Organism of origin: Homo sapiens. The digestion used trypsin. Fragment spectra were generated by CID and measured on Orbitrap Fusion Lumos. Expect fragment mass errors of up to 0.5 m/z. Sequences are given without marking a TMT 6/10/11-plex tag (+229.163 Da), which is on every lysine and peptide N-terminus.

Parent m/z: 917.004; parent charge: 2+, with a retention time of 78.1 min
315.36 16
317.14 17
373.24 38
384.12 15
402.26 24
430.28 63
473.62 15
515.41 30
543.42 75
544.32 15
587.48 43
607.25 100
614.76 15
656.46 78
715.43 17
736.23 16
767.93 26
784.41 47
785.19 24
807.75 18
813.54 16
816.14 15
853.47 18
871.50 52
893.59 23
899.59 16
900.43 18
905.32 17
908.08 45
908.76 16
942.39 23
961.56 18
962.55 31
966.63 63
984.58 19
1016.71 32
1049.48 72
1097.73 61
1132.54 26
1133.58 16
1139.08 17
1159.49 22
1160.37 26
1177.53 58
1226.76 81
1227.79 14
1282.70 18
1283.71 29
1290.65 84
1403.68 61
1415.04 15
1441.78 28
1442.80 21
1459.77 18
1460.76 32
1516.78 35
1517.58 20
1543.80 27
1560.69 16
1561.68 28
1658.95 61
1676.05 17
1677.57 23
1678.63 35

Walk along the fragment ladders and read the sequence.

Charge 2+ and m/z 917.004 put the neutral mass of the precursor at 1831.993 Da.

In the y series, reading runs from the C-terminus and begins at water plus a proton (19.018):
y 607.25: +588.23 = unidentified residues
y 736.23: +128.98 = E
y 962.55: +226.32 = perhaps E + P, or L/I + L/I (order unknown)
y 1049.48: +86.93 = S
y 1177.53: +128.05 = Q
y 1290.65: +113.12 = L/I
y 1403.68: +113.03 = L/I
y 1516.78: +113.10 = L/I
MH+ exceeds the last y ion by 316.22, corresponding to S with the terminal +229.16

b fragments, read from the N-terminus, starting with one proton (1.007):
b1 317.14: +316.13 = S with the terminal +229.16
b2 430.28: +113.14 = L/I
b3 543.42: +113.14 = L/I
b4 656.46: +113.04 = L/I
b5 784.41: +127.95 = Q
b6 871.50: +87.09 = S
b7 984.58: +113.08 = L/I
b8 1097.73: +113.15 = L/I
b9 1226.76: +129.03 = E
b10 1283.71: +56.95 = G
b12 1543.80: +260.09 = perhaps E + M, or F + L/I, or L/I + M(+15.99), or P + Y (order unknown)
b13 1658.95: +115.15 = D
Subtract the last b ion from the whole peptide (MH+, less water): 156.04 = R

The steps fix SLLLQSLLEG[gap 260.09]DR, where a mass stands for residues that they leave open. Read L as L or I.

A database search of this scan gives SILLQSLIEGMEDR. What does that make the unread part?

260.09 = ME (calculated 260.083)
Its calculated mass is 1831.992 Da, and the precursor gives 1831.993.

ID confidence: very strong, 99%
Labelled peaks:
- 607.25: y5
- 736.23: y6
- 962.55: y8
- 1049.48: y9
- 1177.53: y10
- 1290.65: y11
- 1403.68: y12
- 1516.78: y13
- 317.14: b1
- 430.28: b2
- 543.42: b3
- 656.46: b4
- 784.41: b5
- 871.50: b6
- 984.58: b7
- 1097.73: b8
- 1226.76: b9
- 1283.71: b10
- 1543.80: b12
- 1658.95: b13
- 1159.49: y10-H2O
- 853.47: b6-H2O
- 966.63: b7-H2O
- 402.26: a2
- 515.41: a3
- 908.08: parent-H2O++
- 544.32: b3 M+1
- 1227.79: b9 M+1
- 1517.58: y13 M+1